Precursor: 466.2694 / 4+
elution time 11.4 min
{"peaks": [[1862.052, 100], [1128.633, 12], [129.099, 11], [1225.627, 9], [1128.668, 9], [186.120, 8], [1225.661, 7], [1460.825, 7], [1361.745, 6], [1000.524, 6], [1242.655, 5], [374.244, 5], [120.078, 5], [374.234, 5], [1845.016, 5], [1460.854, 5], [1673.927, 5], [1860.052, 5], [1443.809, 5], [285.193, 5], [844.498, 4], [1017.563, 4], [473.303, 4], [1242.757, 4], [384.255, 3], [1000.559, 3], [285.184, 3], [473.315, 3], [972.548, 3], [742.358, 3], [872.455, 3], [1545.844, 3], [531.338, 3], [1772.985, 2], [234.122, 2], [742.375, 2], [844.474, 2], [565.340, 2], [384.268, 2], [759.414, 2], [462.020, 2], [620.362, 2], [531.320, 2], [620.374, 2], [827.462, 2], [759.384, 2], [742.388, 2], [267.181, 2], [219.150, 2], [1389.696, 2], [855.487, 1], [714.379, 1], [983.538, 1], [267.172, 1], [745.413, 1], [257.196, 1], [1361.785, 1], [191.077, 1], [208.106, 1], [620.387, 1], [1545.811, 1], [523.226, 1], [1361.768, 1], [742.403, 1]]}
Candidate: GQRRFNLQKNFVGKVA
Probability correct: 99%
Chemical formula: C83H136N28O21
Calculated monoisotopic mass: 1861.0435 Da
Precursor error: +2.7 ppm
Share of listed intensity explained: 60%
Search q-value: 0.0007
Protein match: Cochlin (COCH, O43405)
Organism: Homo sapiens
Precursor neutral mass: 1861.048 Da
Interpreted peaks: 120.078 F immonium; 285.193 int. VGK; 374.244 y4; 384.255 int. VGKV; 462.020 parent-17^4; 473.303 y5; 620.374 y6; 742.375 b6-17; 759.414 b6; 844.498 a7; 855.487 b7-17; 872.455 b7; 972.548 a8; 983.538 b8-17; 1000.559 b8; 1128.633 b9; 1225.661 b10-17; 1242.655 b10; 1361.745 a11; 1389.696 b11; 1545.844 b13; 1673.927 b14; 1772.985 b15; 1862.052 parent

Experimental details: Taxonomy: Homo sapiens. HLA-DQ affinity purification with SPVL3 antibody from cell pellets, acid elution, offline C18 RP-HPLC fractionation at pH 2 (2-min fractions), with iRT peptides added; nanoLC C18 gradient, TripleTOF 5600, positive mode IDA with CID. Sample conditions: run type: fraction series; strain: IHW09031; material: HLA-homozygous B lymphoblastoid cells; medium: RPMI with 15% fetal bovine serum and sodium pyruvate; extract: HLA-DQ-bound peptides (SPVL3 antibody affinity eluate); fraction: RP-HPLC fraction 20. No protease digestion was performed before the peptides were measured. The spectra were recorded on TripleTOF 5600.